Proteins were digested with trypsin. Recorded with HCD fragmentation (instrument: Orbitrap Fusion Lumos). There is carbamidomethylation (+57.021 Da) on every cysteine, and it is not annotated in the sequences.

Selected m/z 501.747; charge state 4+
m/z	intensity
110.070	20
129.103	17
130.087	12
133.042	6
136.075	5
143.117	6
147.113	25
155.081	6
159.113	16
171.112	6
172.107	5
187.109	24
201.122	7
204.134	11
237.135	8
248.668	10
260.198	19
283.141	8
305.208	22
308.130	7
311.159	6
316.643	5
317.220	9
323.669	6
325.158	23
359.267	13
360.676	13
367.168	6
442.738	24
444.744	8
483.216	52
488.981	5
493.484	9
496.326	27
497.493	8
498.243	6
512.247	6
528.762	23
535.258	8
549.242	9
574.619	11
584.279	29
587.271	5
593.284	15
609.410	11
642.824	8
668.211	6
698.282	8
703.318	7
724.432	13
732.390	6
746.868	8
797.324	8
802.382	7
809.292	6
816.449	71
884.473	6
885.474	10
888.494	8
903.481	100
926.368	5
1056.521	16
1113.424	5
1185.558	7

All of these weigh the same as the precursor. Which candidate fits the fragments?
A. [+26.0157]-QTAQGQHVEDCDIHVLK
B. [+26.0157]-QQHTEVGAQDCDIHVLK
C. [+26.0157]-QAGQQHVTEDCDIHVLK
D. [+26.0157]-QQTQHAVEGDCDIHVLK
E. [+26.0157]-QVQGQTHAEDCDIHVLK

Answer: D
Looking at matched b and y ions, we get 16 for A, 15 for B, 15 for C, 25 for D and 14 for E.

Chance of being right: 85%
Peak assignments: 584.279: y10-18^2 | 496.326: y4 | 147.113: y1 | 442.738: y7^2 | 325.158: b5^2 | 528.762: y9^2 | 305.208: y5^2 | 110.070: imm(H) | 260.198: y2 | 129.103: y1-18 | 1056.521: y9 | 593.284: y10^2 | 360.676: b6^2 | 724.432: y6 | 359.267: y3 | 130.087: y1-17 | 574.619: y15^3 | 609.410: y5 | 248.668: y4^2 | 549.242: b14^3 | 237.135: internal HV | 698.282: b12^2 | 642.824: y11^2 | 283.141: b2 | 746.868: y13^2 | 497.493: precursor-17^4 | 802.382: b7-17 | 703.318: b6-17 | 1185.558: y10 | 171.112: internal AV | 133.042: imm(C(cam)) | 498.243: y13^3 | 143.117: internal AV-28 | 155.081: b1 | 884.473: y7 | 512.247: b4 | 316.643: b5-17^2